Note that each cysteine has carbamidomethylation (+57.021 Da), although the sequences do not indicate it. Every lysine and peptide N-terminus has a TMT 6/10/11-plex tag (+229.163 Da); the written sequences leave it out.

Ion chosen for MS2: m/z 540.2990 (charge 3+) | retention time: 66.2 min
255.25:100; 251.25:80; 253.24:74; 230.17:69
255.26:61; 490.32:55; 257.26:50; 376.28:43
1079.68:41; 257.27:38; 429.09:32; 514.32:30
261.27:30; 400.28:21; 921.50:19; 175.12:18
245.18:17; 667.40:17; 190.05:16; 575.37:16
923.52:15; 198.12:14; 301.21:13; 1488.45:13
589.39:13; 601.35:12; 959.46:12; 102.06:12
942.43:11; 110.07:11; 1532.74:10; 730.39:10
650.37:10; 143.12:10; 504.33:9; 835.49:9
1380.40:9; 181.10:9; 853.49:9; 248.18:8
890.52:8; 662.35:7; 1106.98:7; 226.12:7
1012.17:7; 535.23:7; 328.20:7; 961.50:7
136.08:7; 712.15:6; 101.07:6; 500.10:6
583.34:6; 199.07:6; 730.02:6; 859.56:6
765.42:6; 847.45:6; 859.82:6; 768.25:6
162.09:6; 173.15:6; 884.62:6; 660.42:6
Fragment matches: 376.28 -> y1; 490.32 -> y2; 589.39 -> y3; 660.42 -> y4; 301.21 -> b1; 400.28 -> b2; 514.32 -> b3; 601.35 -> b4; 730.39 -> b5; 959.46 -> b7; 583.34 -> b4-18; 942.43 -> b7-17; 102.06 -> imm. E; 230.17 -> intact tag
First choice: AVNSENDAVNK
How sure: very strong, 99%
Next best: none
Theoretical neutral mass: 1617.8728 Da
Error: +1.5 ppm
Backbone bonds with an ion: 9 of 10
Source protein: Aconitase 2, mitochondrial (A0A3Q2FJS2)
Position in protein: 585-595
Observed mass: 1617.875 Da
Specificity: one end was not made by the enzyme
Order taken from the database: N6-D7

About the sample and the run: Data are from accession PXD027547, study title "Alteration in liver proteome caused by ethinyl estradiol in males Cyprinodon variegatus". Taxon: Cyprinodon variegatus. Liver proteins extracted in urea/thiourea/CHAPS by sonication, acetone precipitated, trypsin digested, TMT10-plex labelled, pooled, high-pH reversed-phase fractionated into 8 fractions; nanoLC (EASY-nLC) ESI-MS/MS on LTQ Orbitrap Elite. The sample: run type: fraction series; material: liver; sex: male; TMT mix: 5 ethinyl estradiol 100 ng/L pools and 5 solvent control (DMSO) pools; time: 7 days exposure. The sample was digested using trypsin. For these measurements the instrument was LTQ Orbitrap Elite.